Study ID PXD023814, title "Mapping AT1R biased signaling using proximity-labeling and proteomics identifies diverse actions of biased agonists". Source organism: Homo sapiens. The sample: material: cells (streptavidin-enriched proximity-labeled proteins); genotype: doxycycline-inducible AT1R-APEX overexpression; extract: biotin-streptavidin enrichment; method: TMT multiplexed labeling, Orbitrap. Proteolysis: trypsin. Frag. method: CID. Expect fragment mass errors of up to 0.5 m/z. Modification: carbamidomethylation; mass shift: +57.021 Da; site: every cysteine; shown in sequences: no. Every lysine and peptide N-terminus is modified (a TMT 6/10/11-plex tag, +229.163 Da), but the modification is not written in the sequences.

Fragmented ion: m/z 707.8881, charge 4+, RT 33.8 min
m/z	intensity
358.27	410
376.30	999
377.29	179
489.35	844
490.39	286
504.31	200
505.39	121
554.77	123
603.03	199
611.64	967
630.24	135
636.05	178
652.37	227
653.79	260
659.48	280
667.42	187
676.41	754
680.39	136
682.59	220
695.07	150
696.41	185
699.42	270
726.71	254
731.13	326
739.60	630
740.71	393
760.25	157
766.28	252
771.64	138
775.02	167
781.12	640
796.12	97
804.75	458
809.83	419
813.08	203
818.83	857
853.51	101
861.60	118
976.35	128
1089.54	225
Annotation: y1 +K = 376.30 | y2 +I = 489.35 | y3 +Y = 652.37 | y6 +SGG = 853.51 | y12(2+) = 676.41 | y14(2+) +QQ = 804.75 | b1 +Q = 358.27 | b12(2+) = 739.60 | b21(2+) = 1089.54 | y12-H2O(2+) = 667.42 | a5 = 680.39 | y1 isotope = 377.29 | y2 isotope = 490.39
Peptide candidates: {"QPGPVTNGQLQQPTTGAASGGYIK": "90%"}
Modifications: only the fixed ones; Elemental formula: C118[13C]8H204N32[15N]2O39; Monoisotopic mass: 2827.5234 Da; Share of listed intensity explained: 42%; Cleavages seen: 7 of 23; Protein's organism: Homo sapiens; Order not shown by the fragments: P2-L10, P13-A18, S19-G21